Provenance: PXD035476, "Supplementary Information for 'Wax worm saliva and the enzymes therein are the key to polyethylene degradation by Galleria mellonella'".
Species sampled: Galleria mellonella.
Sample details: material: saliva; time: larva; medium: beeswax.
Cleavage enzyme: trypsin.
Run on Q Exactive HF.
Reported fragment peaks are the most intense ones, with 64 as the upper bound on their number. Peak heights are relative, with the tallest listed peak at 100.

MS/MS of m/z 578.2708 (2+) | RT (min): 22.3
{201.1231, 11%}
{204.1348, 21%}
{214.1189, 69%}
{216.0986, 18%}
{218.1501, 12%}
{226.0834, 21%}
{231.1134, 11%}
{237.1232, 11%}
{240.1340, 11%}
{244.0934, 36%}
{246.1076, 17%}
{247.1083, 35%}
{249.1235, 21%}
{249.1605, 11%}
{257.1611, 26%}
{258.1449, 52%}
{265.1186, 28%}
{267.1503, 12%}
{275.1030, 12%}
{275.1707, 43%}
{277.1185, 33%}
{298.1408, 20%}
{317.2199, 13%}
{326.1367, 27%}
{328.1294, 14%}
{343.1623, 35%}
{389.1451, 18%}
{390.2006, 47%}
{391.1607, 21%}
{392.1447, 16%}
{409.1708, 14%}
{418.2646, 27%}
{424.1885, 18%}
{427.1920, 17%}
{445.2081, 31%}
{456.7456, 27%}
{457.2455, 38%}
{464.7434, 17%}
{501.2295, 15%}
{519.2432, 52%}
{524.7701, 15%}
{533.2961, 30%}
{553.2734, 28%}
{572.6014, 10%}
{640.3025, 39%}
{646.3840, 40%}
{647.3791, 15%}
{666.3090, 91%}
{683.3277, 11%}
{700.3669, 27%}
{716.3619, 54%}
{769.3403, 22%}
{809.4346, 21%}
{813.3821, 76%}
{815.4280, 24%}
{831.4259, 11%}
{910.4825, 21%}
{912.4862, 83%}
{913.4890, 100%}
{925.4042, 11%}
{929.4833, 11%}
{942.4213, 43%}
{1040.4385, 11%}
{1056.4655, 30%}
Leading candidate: VNEFFEDQK
Assignment confidence: very high
Other contenders: n/a
Elemental formula: C52H74N12O18
Error: +2.3 ppm
Intensity explained: 37%
Protein's organism: Galleria mellonella
Fragment ions:
- y_2, 275.1707
- y_3, 390.2006
- y_4, 519.2432
- y_5, 666.3090
- y_6, 813.3821
- y_7, 942.4213
- y_8, 1056.4655
- b_2, 214.1189
- b_3, 343.1623
- y_2-H2O, 257.1611
- y_2-NH3, 258.1449
- y_4-H2O, 501.2295
- y_7-NH3, 925.4042
- b_3-NH3, 326.1367
- int. NEF, 391.1607
- int. FED, 392.1447
- int. EFF, 424.1885